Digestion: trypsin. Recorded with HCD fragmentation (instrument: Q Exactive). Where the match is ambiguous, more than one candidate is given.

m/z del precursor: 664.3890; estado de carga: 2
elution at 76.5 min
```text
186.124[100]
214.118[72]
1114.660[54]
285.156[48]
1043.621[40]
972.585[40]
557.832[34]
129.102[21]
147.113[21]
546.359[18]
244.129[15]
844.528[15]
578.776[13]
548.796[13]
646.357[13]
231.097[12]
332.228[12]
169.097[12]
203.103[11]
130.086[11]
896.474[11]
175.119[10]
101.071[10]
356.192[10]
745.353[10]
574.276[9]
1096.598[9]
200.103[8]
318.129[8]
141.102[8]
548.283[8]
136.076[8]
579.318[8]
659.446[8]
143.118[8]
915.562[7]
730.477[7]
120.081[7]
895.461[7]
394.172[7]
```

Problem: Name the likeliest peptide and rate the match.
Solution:
* NVAAGANAITLK[+57.0215]K (fairly confident)

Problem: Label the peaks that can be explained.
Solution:
y1 147.113
y2 332.228
y4 546.359
y5 659.446
y6 730.477
y7 844.528
y8 915.562
y9 972.585
y10 1043.621
y11 1114.660
y11²⁺ 557.832
b2 214.118
b3 285.156
b4 356.192
y1-H2O 129.102
y1-NH3 130.086
a2 186.124
internal-AAG 200.103

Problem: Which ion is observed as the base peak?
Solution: For m/z 186.124, the assignment is a2: the first 2 residues (NV), charge 1+, minus CO.

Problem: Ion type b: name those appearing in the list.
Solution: b2, b3 and b4.

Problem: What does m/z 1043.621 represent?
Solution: Peak m/z 1043.621 -> y10: the last 10 residues (AGANAITLKK), charge 1+.

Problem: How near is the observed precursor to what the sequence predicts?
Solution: The mass error is +1.1 ppm, as the calculated m/z is 664.3883.